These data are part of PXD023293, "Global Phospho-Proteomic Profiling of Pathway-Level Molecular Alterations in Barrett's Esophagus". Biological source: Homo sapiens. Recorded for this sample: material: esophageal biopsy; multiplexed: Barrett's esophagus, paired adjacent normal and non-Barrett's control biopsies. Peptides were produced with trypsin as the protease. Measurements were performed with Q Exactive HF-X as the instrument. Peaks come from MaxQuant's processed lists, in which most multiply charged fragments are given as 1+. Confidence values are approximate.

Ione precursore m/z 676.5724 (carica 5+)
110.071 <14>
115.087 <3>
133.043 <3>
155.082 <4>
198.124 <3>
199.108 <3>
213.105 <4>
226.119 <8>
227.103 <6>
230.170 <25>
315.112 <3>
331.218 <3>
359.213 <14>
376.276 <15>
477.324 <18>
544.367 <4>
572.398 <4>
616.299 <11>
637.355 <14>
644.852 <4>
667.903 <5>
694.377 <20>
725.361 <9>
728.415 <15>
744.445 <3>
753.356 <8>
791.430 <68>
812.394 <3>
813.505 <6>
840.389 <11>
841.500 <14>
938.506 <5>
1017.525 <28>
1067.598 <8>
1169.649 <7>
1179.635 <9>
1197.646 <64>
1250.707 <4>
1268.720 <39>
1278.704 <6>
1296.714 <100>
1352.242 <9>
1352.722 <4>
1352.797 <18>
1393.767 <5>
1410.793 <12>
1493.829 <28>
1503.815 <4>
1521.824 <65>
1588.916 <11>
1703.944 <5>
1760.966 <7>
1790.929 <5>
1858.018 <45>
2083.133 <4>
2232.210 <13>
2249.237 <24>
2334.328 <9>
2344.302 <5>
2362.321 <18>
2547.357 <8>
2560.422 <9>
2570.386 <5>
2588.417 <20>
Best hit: [TMT6plex]-EPC[Carbamidomethyl]HSK[TMT6plex]VPQPGN[Deamidated]TK[TMT6plex]IPEPGC[Carbamidomethyl]TK[TMT6plex]
Match confidence: 99%
Modifications: a TMT 6/10/11-plex tag on the N-terminus, carbamidomethylation on C3, a TMT 6/10/11-plex tag on K6, deamidation on N12, a TMT 6/10/11-plex tag on K14, carbamidomethylation on C20 and a TMT 6/10/11-plex tag on K22 | Calculated monoisotopic mass: 3377.8247 Da | Explained intensity: 90% | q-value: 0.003 | From protein: Small proline-rich protein 3 (SPRR3, Q9UBC9) | Residues: 39-60 | Species: Homo sapiens | Measured neutral mass: 3377.826 Da
Assigned peaks: H immonium 110.071 | C(cam) immonium 133.043 | int. PG 155.082 | int. PQ-CO 198.124 | int. PE-CO 199.108 | int. PQ 226.119 | int. PE 227.103 | cleaved tag 230.170 | int. PGC[Carbamidomethyl] 315.112 | a1+ 331.218 | b1+ 359.213 | y1+ 376.276 | y2+ 477.324 | int. SK[TMT6plex]V 544.367 | int. TK[TMT6plex]I 572.398 | b3+ 616.299 | y3+ 637.355 | y4+ 694.377 | a4+ 725.361 | int. PGN[Deamidated]TK[TMT6plex] 728.415 | b4+ 753.356 | y5+ 791.430 | a5+ 812.394 | b5+ 840.389 | int. PGN[Deamidated]TK[TMT6plex]I 841.500 | int. PC[Carbamidomethyl]HSK[TMT6plex]V 938.506 | y7+ 1017.525 | a6+ 1169.649 | b6-H2O+ 1179.635 | b6+ 1197.646 | a7+ 1268.720 | b7-H2O+ 1278.704 | b7+ 1296.714 | b8+ 1393.767 | a9+ 1493.829 | b9-H2O+ 1503.815 | b9+ 1521.824 | y10+ 1588.916 | y11+ 1703.944 | y12+ 1760.966 | b12+ 1790.929 | y13+ 1858.018 | y15+ 2083.133 | b14-NH3+ 2232.210 | b14+ 2249.237 | a15+ 2334.328 | b15-H2O+ 2344.302 | b15+ 2362.321 | a17+ 2560.422 | b17-H2O+ 2570.386 | b17+ 2588.417